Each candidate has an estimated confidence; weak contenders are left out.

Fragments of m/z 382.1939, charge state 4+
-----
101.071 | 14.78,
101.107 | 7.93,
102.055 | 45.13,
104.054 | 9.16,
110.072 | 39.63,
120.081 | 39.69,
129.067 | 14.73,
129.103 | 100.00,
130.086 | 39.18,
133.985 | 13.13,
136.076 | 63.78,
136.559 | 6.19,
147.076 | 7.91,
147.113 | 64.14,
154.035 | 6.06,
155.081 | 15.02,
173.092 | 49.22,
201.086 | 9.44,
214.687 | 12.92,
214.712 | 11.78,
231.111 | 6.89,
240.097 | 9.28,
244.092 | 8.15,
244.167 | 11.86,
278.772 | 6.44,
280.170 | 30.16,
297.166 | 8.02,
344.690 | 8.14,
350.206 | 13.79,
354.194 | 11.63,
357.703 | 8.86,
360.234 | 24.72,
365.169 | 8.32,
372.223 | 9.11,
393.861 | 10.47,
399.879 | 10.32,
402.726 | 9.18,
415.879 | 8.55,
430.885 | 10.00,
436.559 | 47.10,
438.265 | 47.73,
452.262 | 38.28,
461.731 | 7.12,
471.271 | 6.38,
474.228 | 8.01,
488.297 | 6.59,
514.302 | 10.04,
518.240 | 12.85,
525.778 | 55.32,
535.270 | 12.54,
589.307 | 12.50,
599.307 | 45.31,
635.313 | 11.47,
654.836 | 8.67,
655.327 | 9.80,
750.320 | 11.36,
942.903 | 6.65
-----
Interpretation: AEQFYRGDAQGRK
Probability correct: 99%
Mods: none
Chemical formula: C65H100N22O21
Backbone bonds with an ion: 7 of 12
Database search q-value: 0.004
Residues the ladder does not order: A1-E2, Y5-D8, G11-R12
Identified fragments: immonium Q (101.071); immonium K (101.107); immonium E (102.055); immonium F (120.081); y1-H2O+ (129.103); y1-NH3+ (130.086); immonium Y (136.076); y1+ (147.113); a2+ (173.092); b2+ (201.086); int GDA (244.092); y5++ (280.170); y3+ (360.234); y10+++ (399.879); y4-NH3+ (471.271); y4+ (488.297); y9++ (525.778); y10++ (599.307); y11-NH3++ (654.836)

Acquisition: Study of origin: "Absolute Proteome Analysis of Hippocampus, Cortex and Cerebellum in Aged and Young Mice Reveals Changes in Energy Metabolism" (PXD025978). Source species: Mus musculus. Recorded for this sample: strain: C57BL/10J; extract: SDS lysate, MED FASP LysC and trypsin digest. The proteins had been digested by trypsin. The mass spectrometer used was Q Exactive HF, with HCD as the fragmentation method.